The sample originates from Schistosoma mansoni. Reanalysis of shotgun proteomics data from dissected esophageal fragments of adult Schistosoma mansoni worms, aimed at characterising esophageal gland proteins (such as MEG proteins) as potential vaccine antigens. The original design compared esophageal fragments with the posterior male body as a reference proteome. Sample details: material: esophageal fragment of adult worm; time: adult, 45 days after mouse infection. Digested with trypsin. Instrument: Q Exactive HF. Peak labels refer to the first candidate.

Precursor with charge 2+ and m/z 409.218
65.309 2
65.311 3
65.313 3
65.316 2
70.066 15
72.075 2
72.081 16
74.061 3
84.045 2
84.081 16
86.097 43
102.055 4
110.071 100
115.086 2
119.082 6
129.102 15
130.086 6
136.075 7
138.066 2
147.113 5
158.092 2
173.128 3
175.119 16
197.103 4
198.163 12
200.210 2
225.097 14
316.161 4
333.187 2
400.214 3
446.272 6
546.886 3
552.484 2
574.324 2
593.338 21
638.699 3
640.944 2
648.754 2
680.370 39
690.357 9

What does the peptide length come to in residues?
7 residues.

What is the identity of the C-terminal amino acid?
Arginine, written R.

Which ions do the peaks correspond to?
175.119 = y1 +R | 333.187 = y3 +SA | 446.272 = y4 +I | 593.338 = y5 +F | 680.370 = y6 +S | 225.097 = b2 +HS | 158.092 = y1-NH3 | 316.161 = y3-NH3 | 197.103 = a2 | 400.214 = prec-H2O^2+ | 86.097 = Imm-L/I | 110.071 = Imm-H

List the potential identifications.
HSFISAR
Reliability: 99%
Other possibilities: none in contention

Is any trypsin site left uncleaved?
No missed sites.

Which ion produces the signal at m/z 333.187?
The m/z 333.187 peak is y3, meaning the last 3 residues (SAR), charge 1+.